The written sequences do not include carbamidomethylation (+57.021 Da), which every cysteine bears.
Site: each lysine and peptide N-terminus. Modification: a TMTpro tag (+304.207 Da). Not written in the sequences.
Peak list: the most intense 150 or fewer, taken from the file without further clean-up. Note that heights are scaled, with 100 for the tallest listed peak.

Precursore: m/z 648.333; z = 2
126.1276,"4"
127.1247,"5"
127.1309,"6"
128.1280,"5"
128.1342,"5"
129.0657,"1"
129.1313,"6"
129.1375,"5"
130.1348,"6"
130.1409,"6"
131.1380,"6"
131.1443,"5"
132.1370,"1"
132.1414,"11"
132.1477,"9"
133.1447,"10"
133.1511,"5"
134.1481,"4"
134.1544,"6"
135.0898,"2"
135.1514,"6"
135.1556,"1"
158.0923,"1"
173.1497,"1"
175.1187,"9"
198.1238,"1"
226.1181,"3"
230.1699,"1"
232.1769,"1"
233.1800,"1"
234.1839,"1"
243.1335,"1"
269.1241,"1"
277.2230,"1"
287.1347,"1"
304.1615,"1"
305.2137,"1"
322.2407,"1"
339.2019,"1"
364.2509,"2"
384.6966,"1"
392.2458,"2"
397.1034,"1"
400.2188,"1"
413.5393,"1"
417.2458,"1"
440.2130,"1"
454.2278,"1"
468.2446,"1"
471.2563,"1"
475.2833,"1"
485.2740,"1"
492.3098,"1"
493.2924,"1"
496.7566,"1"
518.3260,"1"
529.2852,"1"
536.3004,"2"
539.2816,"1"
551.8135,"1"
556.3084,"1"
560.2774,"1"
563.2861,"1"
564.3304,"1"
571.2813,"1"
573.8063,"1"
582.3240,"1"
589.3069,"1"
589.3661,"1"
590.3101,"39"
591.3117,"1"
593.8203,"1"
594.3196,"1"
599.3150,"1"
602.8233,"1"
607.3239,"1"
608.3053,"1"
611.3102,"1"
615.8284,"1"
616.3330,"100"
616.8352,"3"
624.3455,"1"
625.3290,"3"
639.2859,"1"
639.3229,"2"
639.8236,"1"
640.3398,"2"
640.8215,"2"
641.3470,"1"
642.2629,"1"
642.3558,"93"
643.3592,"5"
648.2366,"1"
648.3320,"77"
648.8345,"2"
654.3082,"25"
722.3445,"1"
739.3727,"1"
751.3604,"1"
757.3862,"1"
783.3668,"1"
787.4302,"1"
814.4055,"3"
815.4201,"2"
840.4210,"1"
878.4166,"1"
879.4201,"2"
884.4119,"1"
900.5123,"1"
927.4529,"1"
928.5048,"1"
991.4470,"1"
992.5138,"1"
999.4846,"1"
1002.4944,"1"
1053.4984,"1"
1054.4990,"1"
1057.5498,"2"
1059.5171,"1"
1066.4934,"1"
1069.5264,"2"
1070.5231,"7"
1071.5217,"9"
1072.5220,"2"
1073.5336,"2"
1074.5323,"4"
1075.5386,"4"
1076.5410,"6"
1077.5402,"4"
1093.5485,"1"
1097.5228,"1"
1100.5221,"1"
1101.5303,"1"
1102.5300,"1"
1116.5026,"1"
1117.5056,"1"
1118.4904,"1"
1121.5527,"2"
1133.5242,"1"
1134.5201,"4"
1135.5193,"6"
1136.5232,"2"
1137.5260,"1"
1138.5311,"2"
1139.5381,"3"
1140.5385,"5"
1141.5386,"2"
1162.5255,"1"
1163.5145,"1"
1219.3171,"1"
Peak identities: [(175.12, "y1"), (304.16, "y2"), (417.25, "y3"), (642.36, "y5"), (757.39, "y6"), (392.25, "b1"), (539.28, "b2"), (654.31, "b3"), (751.36, "b4"), (879.42, "b5"), (1121.55, "b7"), (158.09, "y1-NH3"), (287.13, "y2-NH3"), (400.22, "y3-NH3"), (624.35, "y5-H2O"), (625.33, "y5-NH3"), (739.37, "y6-H2O"), (840.42, "y7-CH4SO"), (475.28, "b2-CH4SO"), (590.31, "b3-CH4SO"), (815.42, "b5-CH4SO"), (928.50, "b6-CH4SO"), (1057.55, "b7-CH4SO"), (364.25, "a1"), (1093.55, "a7"), (616.33, "p-CH4SO²⁺"), (639.32, "p-H2O²⁺"), (648.33, "p²⁺"), (339.20, "int. PQL"), (454.23, "int. DPQL"), (468.24, "int. PQLE"), (305.21, "tag ion"), (126.13, "reporter"), (127.12, "reporter"), (127.13, "reporter"), (128.13, "reporter"), (128.13, "reporter"), (129.13, "reporter"), (129.14, "reporter"), (130.13, "reporter"), (130.14, "reporter"), (131.14, "reporter"), (131.14, "reporter"), (132.14, "reporter"), (132.14, "reporter"), (132.15, "reporter"), (133.14, "reporter"), (133.15, "reporter"), (134.15, "reporter"), (134.15, "reporter"), (135.15, "reporter"), (135.16, "reporter"), (591.31, "b3-CH4SO isotope"), (616.84, "p-CH4SO²⁺ isotope"), (639.82, "p-H2O²⁺ isotope"), (643.36, "y5 isotope"), (648.83, "p²⁺ isotope")]
Ranking:
1. SM[Oxidation]DPQLER | 0.95
Modified residues: oxidation on M2
Chemical formula: C47[13C]7H91N13[15N]2O19S
Theoretical neutral mass: 1294.6512 Da
Bond coverage: 7 of 7
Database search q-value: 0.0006
Observed mass: 1294.651 Da
Termini: one end was not made by the enzyme
Stretches of unproven order: none

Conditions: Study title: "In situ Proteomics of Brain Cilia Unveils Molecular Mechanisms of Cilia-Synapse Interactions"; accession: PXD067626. Sample from Mus musculus. The sample: extract: streptavidin-enriched biotinylated proteins; fraction: fraction 2. Enzyme used for proteolysis: trypsin. Fragmentation type: HCD.